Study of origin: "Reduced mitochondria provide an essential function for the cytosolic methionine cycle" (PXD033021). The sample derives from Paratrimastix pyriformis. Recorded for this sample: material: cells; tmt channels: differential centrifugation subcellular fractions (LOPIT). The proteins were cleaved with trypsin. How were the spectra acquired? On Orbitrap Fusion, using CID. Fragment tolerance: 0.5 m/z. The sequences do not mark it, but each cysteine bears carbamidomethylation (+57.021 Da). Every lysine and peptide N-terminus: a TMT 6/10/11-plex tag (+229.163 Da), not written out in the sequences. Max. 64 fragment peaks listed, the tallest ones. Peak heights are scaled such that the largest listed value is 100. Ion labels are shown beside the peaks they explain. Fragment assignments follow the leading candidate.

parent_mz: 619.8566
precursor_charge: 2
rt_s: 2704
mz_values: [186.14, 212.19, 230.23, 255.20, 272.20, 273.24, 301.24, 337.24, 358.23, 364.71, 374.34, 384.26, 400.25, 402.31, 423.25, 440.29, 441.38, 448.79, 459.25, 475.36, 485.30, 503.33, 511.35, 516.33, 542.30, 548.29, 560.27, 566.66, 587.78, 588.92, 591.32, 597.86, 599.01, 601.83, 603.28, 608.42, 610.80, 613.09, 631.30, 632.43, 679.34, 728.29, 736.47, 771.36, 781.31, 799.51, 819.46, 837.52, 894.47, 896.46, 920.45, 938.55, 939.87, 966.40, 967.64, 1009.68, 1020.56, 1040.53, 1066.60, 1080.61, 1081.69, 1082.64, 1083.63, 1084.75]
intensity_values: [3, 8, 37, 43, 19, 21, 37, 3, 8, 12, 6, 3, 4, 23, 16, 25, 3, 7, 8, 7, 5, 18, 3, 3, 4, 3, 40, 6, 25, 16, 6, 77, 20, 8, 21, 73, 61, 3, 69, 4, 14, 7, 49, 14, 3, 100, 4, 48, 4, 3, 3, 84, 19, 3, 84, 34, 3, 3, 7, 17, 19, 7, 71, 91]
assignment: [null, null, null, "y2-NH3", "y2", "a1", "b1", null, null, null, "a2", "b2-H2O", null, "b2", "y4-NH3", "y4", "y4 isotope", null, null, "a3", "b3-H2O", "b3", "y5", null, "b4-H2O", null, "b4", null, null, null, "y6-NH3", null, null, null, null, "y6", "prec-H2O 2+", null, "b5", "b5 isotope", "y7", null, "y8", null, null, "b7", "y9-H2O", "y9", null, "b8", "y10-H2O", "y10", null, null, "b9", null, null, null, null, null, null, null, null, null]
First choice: ATTGAPAPAPR - 99%
Measured neutral mass: 1237.699 Da
Termini: one end was not made by the enzyme